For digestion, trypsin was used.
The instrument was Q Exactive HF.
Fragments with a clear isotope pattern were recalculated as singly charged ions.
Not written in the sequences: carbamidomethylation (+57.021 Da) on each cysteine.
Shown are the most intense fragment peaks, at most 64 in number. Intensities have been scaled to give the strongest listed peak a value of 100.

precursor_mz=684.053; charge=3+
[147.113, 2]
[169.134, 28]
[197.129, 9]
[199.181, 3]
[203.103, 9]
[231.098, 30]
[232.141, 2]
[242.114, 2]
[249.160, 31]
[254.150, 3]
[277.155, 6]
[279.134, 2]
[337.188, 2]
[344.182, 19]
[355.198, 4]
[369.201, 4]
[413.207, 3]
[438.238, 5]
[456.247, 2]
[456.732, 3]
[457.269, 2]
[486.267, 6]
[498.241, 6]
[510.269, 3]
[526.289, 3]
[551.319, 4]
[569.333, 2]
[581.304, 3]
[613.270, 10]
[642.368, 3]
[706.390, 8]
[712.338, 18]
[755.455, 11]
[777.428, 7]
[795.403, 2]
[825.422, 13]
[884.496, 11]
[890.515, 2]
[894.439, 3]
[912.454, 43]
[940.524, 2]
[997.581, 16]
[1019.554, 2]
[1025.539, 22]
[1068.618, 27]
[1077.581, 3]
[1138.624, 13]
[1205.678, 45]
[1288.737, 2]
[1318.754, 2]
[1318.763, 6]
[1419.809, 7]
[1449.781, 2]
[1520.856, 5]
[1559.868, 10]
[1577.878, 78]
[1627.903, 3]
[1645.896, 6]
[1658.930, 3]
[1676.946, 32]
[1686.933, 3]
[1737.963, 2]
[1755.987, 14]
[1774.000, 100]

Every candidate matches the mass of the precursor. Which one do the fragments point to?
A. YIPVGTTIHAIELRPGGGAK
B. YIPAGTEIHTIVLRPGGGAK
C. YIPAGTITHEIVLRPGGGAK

Option A, YIPVGTTIHAIELRPGGGAK. b and y ions matched: 15 for A, 7 for B and 7 for C.

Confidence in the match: confident, 99%
Marked peaks: 147.113 = y1 +K; 486.267 = y6; 642.368 = y7 +R; 755.455 = y8 +L; 884.496 = y9 +E; 997.581 = y10 +I; 1068.618 = y11 +A; 1205.678 = y12 +H; 1318.763 = y13 +I; 1419.809 = y14 +T; 1520.856 = y15 +T; 1577.878 = y16 +G; 1676.946 = y17 +V; 1774.000 = y18 +P; 277.155 = b2 +YI; 1559.868 = y16-H2O; 1658.930 = y17-H2O; 1755.987 = y18-H2O; 249.160 = a2; 169.134 = internal PV-CO; 197.129 = internal PV; 203.103 = internal TT; 254.150 = internal PVG; 355.198 = internal PVGT; 456.247 = internal PVGTT; 569.333 = internal PVGTTI